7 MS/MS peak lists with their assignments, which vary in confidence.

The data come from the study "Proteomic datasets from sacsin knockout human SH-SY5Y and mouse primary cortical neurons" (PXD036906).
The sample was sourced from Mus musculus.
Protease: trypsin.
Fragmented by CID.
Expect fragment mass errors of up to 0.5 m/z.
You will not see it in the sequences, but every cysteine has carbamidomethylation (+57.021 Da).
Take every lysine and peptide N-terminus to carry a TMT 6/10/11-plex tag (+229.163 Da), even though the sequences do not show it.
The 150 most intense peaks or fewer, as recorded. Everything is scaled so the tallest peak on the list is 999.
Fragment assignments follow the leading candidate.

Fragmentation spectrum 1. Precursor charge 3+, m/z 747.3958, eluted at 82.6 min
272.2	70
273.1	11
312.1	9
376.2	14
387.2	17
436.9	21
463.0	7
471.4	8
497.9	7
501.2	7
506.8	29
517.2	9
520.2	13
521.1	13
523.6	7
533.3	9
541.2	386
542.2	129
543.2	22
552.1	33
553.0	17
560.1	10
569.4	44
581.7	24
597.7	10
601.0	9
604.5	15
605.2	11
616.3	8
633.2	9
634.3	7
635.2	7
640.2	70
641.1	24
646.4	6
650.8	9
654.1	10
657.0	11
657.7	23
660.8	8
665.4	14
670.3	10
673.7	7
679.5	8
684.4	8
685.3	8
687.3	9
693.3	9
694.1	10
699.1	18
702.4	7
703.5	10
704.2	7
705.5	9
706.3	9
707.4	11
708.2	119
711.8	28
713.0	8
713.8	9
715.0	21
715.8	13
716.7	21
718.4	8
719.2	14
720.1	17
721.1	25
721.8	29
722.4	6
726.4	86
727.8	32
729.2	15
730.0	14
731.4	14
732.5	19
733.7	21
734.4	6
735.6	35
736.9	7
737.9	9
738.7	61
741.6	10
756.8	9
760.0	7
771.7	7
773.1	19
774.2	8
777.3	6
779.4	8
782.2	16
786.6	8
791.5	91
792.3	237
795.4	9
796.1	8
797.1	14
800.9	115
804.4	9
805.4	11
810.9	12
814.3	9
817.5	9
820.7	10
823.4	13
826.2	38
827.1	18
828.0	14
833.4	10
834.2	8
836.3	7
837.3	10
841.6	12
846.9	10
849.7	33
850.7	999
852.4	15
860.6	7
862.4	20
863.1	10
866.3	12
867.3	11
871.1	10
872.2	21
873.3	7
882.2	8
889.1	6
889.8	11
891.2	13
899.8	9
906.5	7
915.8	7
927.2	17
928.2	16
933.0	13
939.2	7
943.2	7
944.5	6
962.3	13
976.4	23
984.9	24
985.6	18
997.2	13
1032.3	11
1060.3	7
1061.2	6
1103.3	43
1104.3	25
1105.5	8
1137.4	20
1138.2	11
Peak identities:
mz,ion
541.2,y5
542.2,y5 iso1
552.1,b9²⁺
569.4,y10²⁺
640.2,y6
641.1,y6 iso1
708.2,b12²⁺
792.3,b13-H2O²⁺ or b13-NH3²⁺
800.9,b13²⁺
826.2,y7
827.1,y7 iso1
850.7,b14²⁺
984.9,b17²⁺
1103.3,b9
1104.3,b9 iso1
Sequence: ISASNAVCAPLTWVPGDPR - 0.99
Formula: C96[13C]4H159N26[15N]O29S
Precursor error: +1.5 ppm
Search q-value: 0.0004
Organism: Mus musculus

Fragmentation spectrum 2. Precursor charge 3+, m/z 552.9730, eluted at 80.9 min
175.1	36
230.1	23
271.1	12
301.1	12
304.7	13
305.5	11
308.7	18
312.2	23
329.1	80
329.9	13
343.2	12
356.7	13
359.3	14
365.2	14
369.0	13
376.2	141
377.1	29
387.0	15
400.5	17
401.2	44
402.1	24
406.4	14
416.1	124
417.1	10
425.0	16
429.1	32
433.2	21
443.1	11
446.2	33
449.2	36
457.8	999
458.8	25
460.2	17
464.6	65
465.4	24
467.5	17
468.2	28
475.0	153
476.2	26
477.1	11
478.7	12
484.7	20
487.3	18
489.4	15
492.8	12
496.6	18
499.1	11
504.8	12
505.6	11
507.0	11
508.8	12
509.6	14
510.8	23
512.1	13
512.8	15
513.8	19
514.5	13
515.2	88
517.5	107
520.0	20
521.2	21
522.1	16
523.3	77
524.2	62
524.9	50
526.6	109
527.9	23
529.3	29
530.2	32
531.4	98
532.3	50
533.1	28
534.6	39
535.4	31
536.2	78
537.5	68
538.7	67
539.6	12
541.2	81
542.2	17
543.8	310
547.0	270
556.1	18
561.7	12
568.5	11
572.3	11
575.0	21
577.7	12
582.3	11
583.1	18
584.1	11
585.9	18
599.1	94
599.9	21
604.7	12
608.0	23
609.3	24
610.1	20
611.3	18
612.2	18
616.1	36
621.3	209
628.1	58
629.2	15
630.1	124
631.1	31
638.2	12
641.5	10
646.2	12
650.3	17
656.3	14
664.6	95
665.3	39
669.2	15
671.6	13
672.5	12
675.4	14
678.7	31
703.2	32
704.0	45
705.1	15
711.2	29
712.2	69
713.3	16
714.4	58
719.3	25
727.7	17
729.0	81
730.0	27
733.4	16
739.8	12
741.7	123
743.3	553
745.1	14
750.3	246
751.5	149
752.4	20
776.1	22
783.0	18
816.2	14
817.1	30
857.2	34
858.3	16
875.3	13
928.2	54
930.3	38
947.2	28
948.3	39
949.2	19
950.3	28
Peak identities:
mz,ion
329.1,y3
416.1,b2
417.1,b2 iso1
457.8,y8²⁺
468.2,y4-NH3
515.2,b3 or y9²⁺
547.0,precursor-H2O³⁺
621.3,y11²⁺
664.6,b10²⁺
741.7,b12²⁺
743.3,b5
Sequence: ADVLDNALMRPGR - 0.99
Formula: C67[13C]4H122N21[15N]O21S
Precursor error: -0.5 ppm
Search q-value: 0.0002
Organism: Mus musculus

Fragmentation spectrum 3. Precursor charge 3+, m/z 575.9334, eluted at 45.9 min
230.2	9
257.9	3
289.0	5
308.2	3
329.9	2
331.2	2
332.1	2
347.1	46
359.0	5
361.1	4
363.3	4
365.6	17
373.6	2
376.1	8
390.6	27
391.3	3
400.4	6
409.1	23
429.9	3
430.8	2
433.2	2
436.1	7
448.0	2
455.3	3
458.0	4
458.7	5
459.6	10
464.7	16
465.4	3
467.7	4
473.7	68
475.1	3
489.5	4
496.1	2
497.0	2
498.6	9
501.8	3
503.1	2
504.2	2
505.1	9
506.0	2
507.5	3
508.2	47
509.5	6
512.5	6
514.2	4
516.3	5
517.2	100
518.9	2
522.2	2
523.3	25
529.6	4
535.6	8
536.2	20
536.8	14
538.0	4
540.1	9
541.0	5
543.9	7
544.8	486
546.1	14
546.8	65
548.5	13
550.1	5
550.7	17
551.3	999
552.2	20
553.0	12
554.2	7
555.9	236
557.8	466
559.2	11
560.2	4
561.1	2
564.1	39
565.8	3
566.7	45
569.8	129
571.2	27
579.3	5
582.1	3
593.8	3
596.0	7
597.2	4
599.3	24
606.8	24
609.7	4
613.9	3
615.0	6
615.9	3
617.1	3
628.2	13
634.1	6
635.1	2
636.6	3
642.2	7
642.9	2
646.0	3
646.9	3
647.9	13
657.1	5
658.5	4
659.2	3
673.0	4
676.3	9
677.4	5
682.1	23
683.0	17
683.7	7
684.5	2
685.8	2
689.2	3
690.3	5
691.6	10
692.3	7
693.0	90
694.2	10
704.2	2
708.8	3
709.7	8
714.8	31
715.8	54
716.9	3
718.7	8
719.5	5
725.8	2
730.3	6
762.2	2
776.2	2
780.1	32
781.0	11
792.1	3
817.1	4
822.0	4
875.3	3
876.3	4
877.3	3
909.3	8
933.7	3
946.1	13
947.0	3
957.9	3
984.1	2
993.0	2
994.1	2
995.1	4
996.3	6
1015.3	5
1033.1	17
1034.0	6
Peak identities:
mz,ion
347.1,y5²⁺
390.6,y6²⁺
409.1,b5²⁺
473.7,b6²⁺
508.2,b7-H2O²⁺
517.2,b7²⁺
555.9,y9²⁺
569.8,precursor-H2O³⁺
606.8,y10²⁺
693.0,y5
Sequence: HFTDSESPCFNR - 0.99
Formula: C71[13C]4H109N20[15N]O24S
Precursor error: +0.2 ppm
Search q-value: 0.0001
Organism: Mus musculus

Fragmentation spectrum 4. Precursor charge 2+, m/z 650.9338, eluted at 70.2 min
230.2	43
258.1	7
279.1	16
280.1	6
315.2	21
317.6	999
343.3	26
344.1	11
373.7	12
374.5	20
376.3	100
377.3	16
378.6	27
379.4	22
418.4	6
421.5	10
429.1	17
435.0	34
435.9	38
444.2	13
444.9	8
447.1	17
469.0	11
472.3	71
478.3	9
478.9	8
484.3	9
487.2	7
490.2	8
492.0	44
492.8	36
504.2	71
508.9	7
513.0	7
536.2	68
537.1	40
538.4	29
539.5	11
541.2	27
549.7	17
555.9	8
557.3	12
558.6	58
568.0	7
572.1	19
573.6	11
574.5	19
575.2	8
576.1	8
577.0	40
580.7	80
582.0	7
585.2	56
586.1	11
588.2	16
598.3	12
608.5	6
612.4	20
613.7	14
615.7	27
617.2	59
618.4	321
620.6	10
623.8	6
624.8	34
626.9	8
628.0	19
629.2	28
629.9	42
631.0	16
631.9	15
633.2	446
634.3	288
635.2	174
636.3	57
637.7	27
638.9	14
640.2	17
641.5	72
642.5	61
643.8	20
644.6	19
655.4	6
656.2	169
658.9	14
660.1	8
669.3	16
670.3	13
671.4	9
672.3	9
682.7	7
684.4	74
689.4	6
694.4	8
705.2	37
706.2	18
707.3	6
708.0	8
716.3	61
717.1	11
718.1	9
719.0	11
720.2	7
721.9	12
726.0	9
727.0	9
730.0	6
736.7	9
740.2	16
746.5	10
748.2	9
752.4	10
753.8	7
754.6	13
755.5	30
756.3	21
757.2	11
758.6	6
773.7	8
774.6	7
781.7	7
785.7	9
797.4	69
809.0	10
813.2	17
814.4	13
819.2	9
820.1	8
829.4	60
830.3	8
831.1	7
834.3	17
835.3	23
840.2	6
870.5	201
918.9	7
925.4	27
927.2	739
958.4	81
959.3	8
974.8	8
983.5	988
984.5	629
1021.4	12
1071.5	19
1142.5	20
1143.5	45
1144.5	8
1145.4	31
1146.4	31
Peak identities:
mz,ion
315.2,a1
343.3,b1
376.3,y1
377.3,y1 iso1
472.3,b2
504.2,y2
585.2,b3
586.1,b3 iso1
617.2,y3
684.4,b4
716.3,y4
797.4,b5
829.4,y5
830.3,y5 iso1
925.4,b6
958.4,y6
959.3,y6 iso1
Sequence: IEIVLQK - 0.45; or LEIVLQK - 0.45
The sequence fits with Ile and with Leu.

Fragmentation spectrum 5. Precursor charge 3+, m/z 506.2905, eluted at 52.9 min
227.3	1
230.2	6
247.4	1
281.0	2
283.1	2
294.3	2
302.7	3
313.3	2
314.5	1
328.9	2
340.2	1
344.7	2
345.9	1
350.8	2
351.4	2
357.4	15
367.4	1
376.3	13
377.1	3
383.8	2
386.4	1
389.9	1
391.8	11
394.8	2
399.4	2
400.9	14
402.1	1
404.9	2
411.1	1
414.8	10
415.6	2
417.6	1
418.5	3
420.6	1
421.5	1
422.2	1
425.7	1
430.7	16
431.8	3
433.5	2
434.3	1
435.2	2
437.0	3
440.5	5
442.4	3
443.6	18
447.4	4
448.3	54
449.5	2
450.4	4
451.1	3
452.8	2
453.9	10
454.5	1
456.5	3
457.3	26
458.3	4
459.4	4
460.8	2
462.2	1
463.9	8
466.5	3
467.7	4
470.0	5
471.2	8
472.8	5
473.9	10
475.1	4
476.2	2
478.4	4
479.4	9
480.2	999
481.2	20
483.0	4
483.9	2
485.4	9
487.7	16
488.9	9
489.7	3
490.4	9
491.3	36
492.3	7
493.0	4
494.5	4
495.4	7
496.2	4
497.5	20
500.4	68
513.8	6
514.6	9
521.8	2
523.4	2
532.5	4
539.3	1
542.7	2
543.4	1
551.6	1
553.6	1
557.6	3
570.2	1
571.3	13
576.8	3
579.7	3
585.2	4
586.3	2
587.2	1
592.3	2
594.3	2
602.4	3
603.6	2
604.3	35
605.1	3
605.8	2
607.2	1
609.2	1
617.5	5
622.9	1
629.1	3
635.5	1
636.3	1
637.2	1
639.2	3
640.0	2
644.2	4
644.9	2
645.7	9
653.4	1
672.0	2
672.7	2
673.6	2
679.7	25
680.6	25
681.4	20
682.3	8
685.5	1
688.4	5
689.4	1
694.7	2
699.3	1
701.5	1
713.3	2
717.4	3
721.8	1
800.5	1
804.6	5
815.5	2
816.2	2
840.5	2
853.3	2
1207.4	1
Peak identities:
mz,ion
448.3,b6-H2O²⁺
457.3,b6²⁺
491.3,y2
492.3,y2 iso1
500.4,precursor-H2O³⁺
604.3,y3
Sequence: SHMQSIIDK - 0.90
Formula: C60[13C]8H115N15[15N]2O19S
Precursor error: +0.8 ppm
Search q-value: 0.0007

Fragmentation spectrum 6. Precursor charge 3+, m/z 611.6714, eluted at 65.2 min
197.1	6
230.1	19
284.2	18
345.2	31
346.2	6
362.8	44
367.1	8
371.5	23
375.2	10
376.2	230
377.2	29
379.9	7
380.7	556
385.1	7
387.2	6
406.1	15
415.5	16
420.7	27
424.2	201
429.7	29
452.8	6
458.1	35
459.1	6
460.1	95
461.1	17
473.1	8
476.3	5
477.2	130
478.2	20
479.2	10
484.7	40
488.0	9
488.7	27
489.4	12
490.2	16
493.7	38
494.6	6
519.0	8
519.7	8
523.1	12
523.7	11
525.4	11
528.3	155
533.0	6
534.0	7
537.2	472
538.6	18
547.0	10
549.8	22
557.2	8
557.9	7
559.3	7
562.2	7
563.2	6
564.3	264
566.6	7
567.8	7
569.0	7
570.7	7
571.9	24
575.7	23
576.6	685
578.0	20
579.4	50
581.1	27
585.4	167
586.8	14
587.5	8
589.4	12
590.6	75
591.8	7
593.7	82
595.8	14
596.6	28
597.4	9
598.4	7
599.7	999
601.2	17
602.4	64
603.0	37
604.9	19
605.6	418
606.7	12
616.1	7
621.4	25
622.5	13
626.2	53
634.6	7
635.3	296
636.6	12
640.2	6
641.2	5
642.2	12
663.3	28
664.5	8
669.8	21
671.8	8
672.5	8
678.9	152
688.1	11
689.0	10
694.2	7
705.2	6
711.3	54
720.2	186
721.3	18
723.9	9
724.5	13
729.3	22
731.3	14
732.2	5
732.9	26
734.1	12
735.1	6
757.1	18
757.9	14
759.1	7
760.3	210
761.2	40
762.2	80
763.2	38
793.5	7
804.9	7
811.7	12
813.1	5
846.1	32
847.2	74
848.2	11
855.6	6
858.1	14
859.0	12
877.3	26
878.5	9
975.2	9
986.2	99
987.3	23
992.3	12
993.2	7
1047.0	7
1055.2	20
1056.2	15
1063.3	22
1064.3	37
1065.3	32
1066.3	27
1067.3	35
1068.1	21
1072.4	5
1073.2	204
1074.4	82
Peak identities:
mz,ion
345.2,b1
376.2,y1
377.2,y1 iso1
380.7,y5²⁺
424.2,y6²⁺
429.7,b6²⁺
458.1,b2
459.1,b2 iso1
460.1,y2-NH3
461.1,y2-NH3 iso1
477.2,y2
478.2,y2 iso1
493.7,b7²⁺
528.3,b8-H2O²⁺
537.2,b8²⁺
564.3,y3
576.6,b9-H2O²⁺
585.4,b9²⁺
605.6,precursor-H2O³⁺
635.3,b10²⁺
663.3,y4
664.5,y4 iso1
678.9,b11²⁺
720.2,b12-H2O²⁺
760.3,y5
761.2,y5 iso1
847.2,y6
848.2,y6 iso1
986.2,b7
987.3,b7 iso1
1073.2,b8
1074.4,b8 iso1
Sequence: DIPSDTQSPVSTK - 0.99
Formula: C73[13C]8H135N17[15N]2O28
Precursor error: -0.5 ppm
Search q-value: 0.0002
Organism: Mus musculus

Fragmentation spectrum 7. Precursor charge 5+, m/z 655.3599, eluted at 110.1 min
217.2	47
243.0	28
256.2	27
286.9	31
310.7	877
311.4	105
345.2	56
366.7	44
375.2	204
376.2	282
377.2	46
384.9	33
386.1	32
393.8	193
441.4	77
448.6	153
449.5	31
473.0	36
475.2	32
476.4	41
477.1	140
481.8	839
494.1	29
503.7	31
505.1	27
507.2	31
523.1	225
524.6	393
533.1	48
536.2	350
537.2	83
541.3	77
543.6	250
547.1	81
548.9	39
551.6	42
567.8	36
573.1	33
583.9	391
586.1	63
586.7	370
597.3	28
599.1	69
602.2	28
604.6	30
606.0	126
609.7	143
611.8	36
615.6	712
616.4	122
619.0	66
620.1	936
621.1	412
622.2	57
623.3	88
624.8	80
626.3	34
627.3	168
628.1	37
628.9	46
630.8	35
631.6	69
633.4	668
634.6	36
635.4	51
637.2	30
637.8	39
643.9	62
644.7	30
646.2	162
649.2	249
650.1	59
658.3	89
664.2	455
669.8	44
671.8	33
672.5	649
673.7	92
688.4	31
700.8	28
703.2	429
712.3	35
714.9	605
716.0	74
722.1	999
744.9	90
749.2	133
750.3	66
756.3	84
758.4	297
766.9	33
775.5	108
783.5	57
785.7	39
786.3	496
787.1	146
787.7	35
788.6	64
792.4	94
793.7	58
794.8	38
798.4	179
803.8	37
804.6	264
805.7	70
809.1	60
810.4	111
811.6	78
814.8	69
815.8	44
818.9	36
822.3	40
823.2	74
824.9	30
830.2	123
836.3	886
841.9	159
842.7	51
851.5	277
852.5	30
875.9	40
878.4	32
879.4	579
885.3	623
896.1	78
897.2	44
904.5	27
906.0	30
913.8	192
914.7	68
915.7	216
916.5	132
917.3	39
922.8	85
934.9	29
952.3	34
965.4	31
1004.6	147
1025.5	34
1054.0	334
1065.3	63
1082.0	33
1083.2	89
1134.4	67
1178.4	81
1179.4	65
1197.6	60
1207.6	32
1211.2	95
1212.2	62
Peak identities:
mz,ion
310.7,y3²⁺
375.2,y4²⁺
376.2,y1
377.2,y1 iso1
523.1,y2
583.9,y8²⁺
620.1,y3
621.1,y3 iso1
633.4,y9²⁺
672.5,a2 or b8²⁺
714.9,y10²⁺
722.1,b9²⁺
758.4,y11²⁺
851.5,y13²⁺
879.4,b12²⁺
1004.6,b14²⁺
1054.0,b15²⁺
Sequence: KISSLDQLVEGESYVCGSIEPFK - 0.99
Formula: C138[13C]12H241N30[15N]3O45S
Precursor error: +0.4 ppm
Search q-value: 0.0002
Organism: Mus musculus